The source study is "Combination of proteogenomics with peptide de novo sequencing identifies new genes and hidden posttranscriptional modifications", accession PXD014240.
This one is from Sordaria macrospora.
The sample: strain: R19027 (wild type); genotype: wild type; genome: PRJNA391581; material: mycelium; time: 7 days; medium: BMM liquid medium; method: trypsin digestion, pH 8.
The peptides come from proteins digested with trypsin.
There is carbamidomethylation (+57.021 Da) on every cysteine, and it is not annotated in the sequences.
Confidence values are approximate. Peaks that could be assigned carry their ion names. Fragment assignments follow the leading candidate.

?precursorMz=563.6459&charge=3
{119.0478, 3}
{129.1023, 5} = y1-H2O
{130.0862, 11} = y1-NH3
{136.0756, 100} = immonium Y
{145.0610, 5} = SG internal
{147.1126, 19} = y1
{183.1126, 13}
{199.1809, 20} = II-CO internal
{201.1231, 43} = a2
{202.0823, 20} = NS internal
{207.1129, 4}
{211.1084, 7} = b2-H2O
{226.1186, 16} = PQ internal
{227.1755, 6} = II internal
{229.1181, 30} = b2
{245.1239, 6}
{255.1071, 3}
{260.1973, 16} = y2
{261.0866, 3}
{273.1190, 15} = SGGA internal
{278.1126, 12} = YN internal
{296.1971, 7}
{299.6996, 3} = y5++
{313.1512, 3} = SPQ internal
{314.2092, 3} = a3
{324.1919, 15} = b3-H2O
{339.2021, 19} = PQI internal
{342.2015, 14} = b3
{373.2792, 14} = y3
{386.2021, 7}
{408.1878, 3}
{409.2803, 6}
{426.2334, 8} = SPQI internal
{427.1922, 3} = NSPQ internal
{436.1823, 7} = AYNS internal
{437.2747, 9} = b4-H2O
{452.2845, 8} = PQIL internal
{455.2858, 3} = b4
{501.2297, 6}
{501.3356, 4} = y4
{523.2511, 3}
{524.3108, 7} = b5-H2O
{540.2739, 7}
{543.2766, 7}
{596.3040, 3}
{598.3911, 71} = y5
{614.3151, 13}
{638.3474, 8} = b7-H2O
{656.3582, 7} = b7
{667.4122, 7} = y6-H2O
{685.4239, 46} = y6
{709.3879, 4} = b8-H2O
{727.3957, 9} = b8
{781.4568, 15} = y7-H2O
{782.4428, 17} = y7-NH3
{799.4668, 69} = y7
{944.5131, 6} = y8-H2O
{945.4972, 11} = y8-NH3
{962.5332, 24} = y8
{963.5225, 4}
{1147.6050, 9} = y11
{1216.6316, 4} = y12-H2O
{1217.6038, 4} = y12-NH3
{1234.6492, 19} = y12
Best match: EVIISGGAYNSPQILK (99%)
Calculated mass: 1687.9145 Da; Matched intensity: 89%; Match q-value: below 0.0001; Precursor neutral mass: 1687.916 Da; Stretches of unproven order: E1-V2